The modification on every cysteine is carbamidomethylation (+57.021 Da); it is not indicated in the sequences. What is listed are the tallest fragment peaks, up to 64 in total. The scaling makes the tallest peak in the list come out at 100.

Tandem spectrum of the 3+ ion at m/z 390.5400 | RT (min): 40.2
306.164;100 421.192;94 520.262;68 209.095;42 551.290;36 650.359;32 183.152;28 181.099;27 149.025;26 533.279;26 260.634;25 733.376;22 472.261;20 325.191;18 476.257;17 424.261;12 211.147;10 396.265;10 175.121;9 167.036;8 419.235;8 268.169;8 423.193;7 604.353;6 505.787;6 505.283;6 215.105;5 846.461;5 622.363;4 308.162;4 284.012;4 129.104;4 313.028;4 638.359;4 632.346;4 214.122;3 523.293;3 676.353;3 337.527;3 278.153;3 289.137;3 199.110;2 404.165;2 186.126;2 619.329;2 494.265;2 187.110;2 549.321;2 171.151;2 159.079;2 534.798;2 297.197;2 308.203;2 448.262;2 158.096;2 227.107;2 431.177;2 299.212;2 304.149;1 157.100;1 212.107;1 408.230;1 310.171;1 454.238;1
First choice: EPPLGGVVDMR, 99%
Modifications: none
Calculated monoisotopic mass: 1168.5910 Da
Mass error: +6.1 ppm
Share of listed intensity explained: 82%
Fragment annotation: GV-CO internal (129.104) | GV internal (157.100) | y_1-NH3 (158.096) | y_1 (175.121) | PL-CO internal (183.152) | VD-CO internal (187.110) | a_2 (199.110) | b_2-H2O (209.095) | PL internal (211.147) | GGV internal (214.122) | VD internal (215.105) | b_2 (227.107) | y_4++ (260.634) | PLG internal (268.169) | y_2-NH3 (289.137) | y_2 (306.164) | PPL internal (308.203) | y_5++ (310.171) | PLGG internal (325.191) | y_3-NH3 (404.165) | b_4-H2O (419.235) | y_3 (421.192) | PLGGV internal (424.261) | y_9++ (472.261) | b_5-H2O (476.257) | b_5 (494.265) | y_4 (520.262) | a_6 (523.293) | b_6-H2O (533.279) | b_6 (551.290) | y_5 (619.329) | a_7 (622.363) | b_7-H2O (632.346) | b_7 (650.359) | y_6 (676.353) | y_7 (733.376) | y_8 (846.461)

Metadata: Organism of origin: Homo sapiens. Digestion was done with trypsin. Fragmentation | HCD.